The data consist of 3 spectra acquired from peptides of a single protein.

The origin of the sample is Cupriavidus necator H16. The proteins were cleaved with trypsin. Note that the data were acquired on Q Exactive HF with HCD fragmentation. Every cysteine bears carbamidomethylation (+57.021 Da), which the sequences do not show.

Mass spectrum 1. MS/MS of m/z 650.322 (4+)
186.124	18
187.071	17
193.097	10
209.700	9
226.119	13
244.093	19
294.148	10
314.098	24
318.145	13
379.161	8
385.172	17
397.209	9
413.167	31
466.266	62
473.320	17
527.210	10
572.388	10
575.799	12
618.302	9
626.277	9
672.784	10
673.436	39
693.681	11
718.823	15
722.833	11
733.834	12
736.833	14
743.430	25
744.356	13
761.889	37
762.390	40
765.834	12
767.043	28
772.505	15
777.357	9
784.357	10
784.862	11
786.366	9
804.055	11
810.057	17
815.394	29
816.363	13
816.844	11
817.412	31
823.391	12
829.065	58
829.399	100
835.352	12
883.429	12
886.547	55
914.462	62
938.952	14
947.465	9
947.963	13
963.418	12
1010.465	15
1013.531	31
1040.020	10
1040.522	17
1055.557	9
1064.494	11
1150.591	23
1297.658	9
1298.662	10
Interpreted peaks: 829.399 y22 3+ 13C; 466.266 y4; 914.462 y8; 829.065 y22 3+; 762.390 y13 2+ 13C; 761.889 y13 2+; 1013.531 y9; 817.412 y14-NH3 2+; 815.394 y7; 767.043 y20 3+; 1150.591 y10; 244.093 internal-GEG; 810.057 y21 3+; 1040.522 y18 2+ 13C; 938.952 y16-NH3 2+; 744.356 y6; 947.963 y16 2+ 13C; 575.799 y10 2+; 883.429 y15 2+; 784.862 b14-NH3 2+; 693.681 y18 3+; 1040.020 y18 2+; 1298.662 y11 13C; 947.465 y16 2+; 1297.658 y11
Candidate peptides:
* LGEGYGKQDQPQFHVVAYDYGVK - near certain, 99%

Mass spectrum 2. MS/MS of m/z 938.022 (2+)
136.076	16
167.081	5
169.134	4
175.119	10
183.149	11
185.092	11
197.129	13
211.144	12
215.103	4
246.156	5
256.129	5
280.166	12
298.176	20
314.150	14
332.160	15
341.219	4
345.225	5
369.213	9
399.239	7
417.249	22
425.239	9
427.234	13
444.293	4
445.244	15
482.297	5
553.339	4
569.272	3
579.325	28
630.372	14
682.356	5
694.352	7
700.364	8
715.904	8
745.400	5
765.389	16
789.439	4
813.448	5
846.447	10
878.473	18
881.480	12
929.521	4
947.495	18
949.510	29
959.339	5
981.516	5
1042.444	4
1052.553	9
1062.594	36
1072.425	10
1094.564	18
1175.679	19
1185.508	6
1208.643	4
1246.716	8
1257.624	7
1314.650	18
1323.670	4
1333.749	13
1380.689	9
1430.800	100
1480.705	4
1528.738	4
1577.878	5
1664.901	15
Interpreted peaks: 1430.800 y14; 1062.594 y10; 949.510 y9; 579.325 y5; 417.249 a4; 298.176 b3; 1175.679 y11; 878.473 y8; 765.389 y7; 332.160 internal-PSF; 1664.901 y16; 445.244 b4; 314.150 internal-PSF-H2O; 1333.749 y13; 427.234 b4-H2O; 211.144 b2; 280.166 b3-H2O; 881.480 y17 2+; 183.149 a2; 185.092 internal-PS; 175.119 y1; 369.213 internal-PSAI; 715.904 y14 2+; 1246.716 y12; 700.364 b7; 694.352 y6; 813.448 b8; 482.297 internal-PSAIL; 256.129 internal-PSA; 1577.878 y15; 682.356 b7-H2O; 167.081 internal-PS-H2O; 553.339 internal-PSAILA; 789.439 y15 2+
Candidate peptides:
* LPSFPSAILALADGTVFR - near certain, 99%
Probable second peptide in the scan: ELDPDDNCLIVDVGYFTTDWVVAR (3+, m/z 938.11): 246.156 y2; 345.225 y3; 444.293 y4; 630.372 y5; 745.400 y6; 846.447 y7; 947.495 y8; 959.339 b8; 1072.425 b9; 1094.564 y9; 1185.508 b10; 1257.624 y10; 1314.650 y11; 1528.738 y13

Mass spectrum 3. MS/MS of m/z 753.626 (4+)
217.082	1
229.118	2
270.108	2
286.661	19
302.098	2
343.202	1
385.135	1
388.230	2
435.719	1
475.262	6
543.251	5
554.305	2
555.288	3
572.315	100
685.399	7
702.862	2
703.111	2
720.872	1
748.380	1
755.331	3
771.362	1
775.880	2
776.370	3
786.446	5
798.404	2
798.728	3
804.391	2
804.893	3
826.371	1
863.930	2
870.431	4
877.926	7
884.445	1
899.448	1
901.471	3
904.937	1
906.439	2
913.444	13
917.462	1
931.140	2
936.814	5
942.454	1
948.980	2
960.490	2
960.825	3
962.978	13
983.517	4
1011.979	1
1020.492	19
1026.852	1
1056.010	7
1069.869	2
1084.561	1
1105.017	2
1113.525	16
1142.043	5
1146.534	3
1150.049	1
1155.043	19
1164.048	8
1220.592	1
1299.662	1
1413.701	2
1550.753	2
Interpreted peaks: 572.315 y5; 1020.492 b19 2+; 1155.043 b22-H2O 2+; 286.661 y5 2+; 1113.525 b21 2+; 913.444 b17 2+; 962.978 b18 2+; 1164.048 b22 2+; 1056.010 b20 2+; 877.926 b16 2+; 685.399 y6; 475.262 y4; 786.446 y7; 870.431 b8; 983.517 b9; 776.370 b22 3+; 901.471 y8; 555.288 y5-NH3; 804.893 b15 2+ 13C; 554.305 y5-H2O; 702.862 y13 2+; 804.391 b15 2+; 1413.701 b13; 1105.017 b21-NH3 2+; 1550.753 b14; 775.880 b14 2+; 229.118 b2; 302.098 internal-DAD; 388.230 y3; 1011.979 b19-NH3 2+; 771.362 b7; 1084.561 b10; 343.202 y6 2+; 217.082 internal-DT; 884.445 y8-NH3; 435.719 b8 2+; 904.937 b17-NH3 2+; 1220.592 b23 2+; 1299.662 b12
Candidate peptides:
* DLDDGRVVITSQNHGFAVDADTLPSNVR - near certain, 99%

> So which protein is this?
Carbamoyl phosphate synthase small chain (carA, Q0K8X8).

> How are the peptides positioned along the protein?
LPSFPSAILALADGTVFR (2-19), LGEGYGKQDQPQFHVVAYDYGVK (179-201), DLDDGRVVITSQNHGFAVDADTLPSNVR (298-325).

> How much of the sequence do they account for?
That is 69 of 378 residues, so 18%.